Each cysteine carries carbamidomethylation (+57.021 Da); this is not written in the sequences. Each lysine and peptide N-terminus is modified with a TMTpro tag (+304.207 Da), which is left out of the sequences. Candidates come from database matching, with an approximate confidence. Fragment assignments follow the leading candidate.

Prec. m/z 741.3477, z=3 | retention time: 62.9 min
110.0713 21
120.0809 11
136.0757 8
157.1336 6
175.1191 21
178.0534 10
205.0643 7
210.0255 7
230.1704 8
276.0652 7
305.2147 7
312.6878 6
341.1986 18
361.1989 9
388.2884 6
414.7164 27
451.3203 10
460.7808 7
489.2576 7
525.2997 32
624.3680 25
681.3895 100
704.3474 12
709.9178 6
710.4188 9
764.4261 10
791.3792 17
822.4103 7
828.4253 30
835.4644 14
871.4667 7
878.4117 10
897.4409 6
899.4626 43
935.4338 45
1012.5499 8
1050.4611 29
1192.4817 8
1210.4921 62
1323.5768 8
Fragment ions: 175.12 = y1; 361.20 = y2; 489.26 = y3; 704.35 = y5; 791.38 = y6; 878.41 = y7; 935.43 = y8; 1050.46 = y9; 1210.49 = y10; 1323.58 = y11; 525.30 = b2; 624.37 = b3; 681.39 = b4; 828.43 = b5; 899.46 = b6; 1012.55 = b7; 1192.48 = y10-H2O; 764.43 = b5-CH4SO; 835.46 = b6-CH4SO; 871.47 = a6; 205.06 = internal-GM[Oxidation]; 276.07 = internal-CD; 136.08 = Imm-Y; 305.21 = cleaved tag
Candidates, best first: {"GYVGM[Oxidation]AICDGSSSQQWR": "99%"}
PTMs: oxidation on M5 | Error: -0.2 ppm | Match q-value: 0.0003 | Source protein: Polypeptide N-acetylgalactosaminyltransferase 11 (Galnt11, Q921L8) | Position in protein: 589-605 | Organism: Mus musculus | Measured neutral mass: 2221.021 Da | Stretches of unproven order: G1-Y2, S13-Q14

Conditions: Species listed for the study: Acyrthosiphon pisum and Mus musculus. Experimental condition: material: tissue membrane protein fraction (pooled TMT mix of six tissues); tmt channels: kidney, heart, brain, liver, brown adipose tissue, white adipose tissue (2 replicates each), tissue mixture; extract: SDC-ACE enriched de-palmitoylated peptides; method: TMTpro labelling, high pH RP fractionation, Orbitrap Exploris 480, HCD; fraction: high pH fraction 05. Digestion was done with trypsin. The peptide ions were fragmented by HCD.